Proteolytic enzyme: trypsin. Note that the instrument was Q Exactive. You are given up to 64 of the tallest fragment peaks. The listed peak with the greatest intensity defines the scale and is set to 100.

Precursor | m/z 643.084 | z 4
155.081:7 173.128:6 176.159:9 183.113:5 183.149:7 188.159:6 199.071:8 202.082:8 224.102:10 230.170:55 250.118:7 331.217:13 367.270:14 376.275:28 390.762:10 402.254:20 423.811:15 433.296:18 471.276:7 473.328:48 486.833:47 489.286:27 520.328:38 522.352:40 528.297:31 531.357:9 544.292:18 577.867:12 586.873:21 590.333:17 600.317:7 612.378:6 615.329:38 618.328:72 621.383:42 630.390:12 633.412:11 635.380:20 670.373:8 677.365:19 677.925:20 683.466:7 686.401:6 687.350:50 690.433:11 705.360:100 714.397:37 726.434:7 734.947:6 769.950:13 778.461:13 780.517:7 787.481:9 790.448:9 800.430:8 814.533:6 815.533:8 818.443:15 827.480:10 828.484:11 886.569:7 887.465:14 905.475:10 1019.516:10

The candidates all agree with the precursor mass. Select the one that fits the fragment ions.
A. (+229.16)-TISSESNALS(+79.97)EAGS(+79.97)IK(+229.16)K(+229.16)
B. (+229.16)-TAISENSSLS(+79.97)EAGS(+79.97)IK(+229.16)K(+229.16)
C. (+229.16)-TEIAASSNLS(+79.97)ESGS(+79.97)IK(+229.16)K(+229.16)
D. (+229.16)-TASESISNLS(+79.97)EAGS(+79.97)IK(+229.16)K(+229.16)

It's D: (+229.16)-TASESISNLS(+79.97)EAGS(+79.97)IK(+229.16)K(+229.16).

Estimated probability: 0.95
Fragment annotation:
y1	376.28
y2^2	367.27
y3^2	423.81
b1	331.22
b2	402.25
b3	489.29
b4	618.33
b5	705.36
b6	818.44
b7	905.48
b8	1019.52
y5-H3PO4^2	486.83
y6-H3PO4^2	522.35
y7-H3PO4^2	586.87
y8-H3PO4^2	670.37
b3-H2O	471.28
b4-H2O	600.32
b5-H2O	687.35
b6-H2O	800.43
b7-H2O	887.47
a4	590.33
a5	677.37
a6	790.45
internal SN	202.08
whole tag	230.17